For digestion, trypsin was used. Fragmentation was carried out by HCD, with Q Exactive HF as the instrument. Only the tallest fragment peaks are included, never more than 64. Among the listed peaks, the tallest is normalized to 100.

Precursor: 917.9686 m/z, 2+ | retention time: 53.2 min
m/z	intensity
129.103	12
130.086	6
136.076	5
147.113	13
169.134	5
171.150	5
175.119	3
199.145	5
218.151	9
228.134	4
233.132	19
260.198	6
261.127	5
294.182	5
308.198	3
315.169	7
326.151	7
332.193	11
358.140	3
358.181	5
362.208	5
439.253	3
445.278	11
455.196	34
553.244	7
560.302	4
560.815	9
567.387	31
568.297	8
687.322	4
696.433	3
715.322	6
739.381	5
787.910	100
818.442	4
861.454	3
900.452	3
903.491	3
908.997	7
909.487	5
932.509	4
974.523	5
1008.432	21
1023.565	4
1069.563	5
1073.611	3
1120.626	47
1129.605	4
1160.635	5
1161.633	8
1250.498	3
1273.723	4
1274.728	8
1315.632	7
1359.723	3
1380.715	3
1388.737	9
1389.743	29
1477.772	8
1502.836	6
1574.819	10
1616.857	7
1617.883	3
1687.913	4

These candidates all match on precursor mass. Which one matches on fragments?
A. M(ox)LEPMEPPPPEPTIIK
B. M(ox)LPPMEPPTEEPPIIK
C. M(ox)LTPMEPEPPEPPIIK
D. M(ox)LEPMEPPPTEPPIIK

Choice B, M(ox)LPPMEPPTEEPPIIK. The b and y ions that match come to 6 for A, 16 for B, 8 for C and 8 for D.

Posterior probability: 0.99
Assignments: 147.113 y1, 260.198 y2, 567.387 y5, 696.433 y6, 1023.565 y9, 1120.626 y10, 560.815 y10++, 1380.715 y12, 1477.772 y13, 739.381 y13++, 1574.819 y14, 787.910 y14++, 1687.913 y15, 261.127 b2, 358.181 b3, 715.322 b6, 129.103 y1-H2O, 130.086 y1-NH3, 909.487 y8-NH3, 294.182 b3-CH4SO, 233.132 a2, 687.322 a6, 308.198 int. LPP, 326.151 int. PPM, 455.196 int. PPME